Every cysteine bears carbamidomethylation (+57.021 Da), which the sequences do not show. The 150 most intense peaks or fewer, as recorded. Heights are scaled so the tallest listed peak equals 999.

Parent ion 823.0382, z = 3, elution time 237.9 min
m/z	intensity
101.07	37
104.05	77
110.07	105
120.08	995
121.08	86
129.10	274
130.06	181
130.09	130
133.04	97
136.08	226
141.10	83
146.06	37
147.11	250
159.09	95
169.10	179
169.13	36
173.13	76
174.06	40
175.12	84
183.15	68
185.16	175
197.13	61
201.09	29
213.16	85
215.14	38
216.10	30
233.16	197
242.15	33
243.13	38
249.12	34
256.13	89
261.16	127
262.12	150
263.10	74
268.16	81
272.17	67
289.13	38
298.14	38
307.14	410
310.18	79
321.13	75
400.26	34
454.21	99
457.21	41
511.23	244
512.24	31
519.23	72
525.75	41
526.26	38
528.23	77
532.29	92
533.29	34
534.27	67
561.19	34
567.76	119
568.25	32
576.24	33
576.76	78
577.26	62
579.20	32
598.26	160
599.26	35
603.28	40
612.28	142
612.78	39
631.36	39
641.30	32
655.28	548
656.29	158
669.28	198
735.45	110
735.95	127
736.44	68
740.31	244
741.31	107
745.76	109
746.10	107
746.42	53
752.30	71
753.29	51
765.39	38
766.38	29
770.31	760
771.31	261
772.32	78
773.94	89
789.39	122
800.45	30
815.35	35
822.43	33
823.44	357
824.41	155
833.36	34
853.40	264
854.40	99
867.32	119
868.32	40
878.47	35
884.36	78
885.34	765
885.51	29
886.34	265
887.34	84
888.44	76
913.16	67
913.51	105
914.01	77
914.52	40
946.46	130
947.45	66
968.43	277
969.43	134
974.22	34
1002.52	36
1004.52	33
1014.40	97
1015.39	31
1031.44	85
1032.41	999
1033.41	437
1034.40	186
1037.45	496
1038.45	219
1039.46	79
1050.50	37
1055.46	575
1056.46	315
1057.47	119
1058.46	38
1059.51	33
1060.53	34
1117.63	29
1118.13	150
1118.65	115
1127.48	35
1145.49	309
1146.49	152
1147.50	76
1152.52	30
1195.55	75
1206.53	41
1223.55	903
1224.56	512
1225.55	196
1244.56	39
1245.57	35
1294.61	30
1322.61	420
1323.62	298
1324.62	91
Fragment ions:
| m/z | ion |
|---|---|
| 104.05 | imm M |
| 110.07 | imm H |
| 120.08 | imm F |
| 121.08 | imm F M+1 |
| 129.10 | y1-H2O |
| 130.09 | y1-NH3 |
| 133.04 | imm C(cam) |
| 147.11 | y1 |
| 256.13 | int(SPA) |
| 268.16 | int(PAV) |
| 289.13 | y2-H2O |
| 307.14 | y2 |
| 454.21 | y3 |
| 511.23 | y4 |
| 512.24 | y4 M+1 |
| 534.27 | int(PHALD) |
| 568.25 | b10-H2O++ |
| 598.26 | y5 |
| 599.26 | y5 M+1 |
| 655.28 | y6 |
| 656.29 | y6 M+1 |
| 752.30 | y7-NH3 |
| 867.32 | y8-NH3 |
| 868.32 | y8-NH3 M+1 |
| 884.36 | y8 |
| 1014.40 | y9-NH3 |
| 1015.39 | y9-NH3 M+1 |
| 1127.48 | y10-NH3 |
| 1206.53 | b11-H2O |
Proposed peptide: [Carbamyl]-MFNPHALDSPAVIFDNGSGFCK - moderate; [Carbamyl]-MFNPHALDSPAVIFNDGSGFCK - very weak
These differ by one swap of neighbours.
Measured neutral mass: 2466.093 Da

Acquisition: The biological source of the sample is Homo sapiens. The sample: material: ejaculated spermatozoa. Enzyme used for proteolysis: trypsin. Fragmentation by HCD.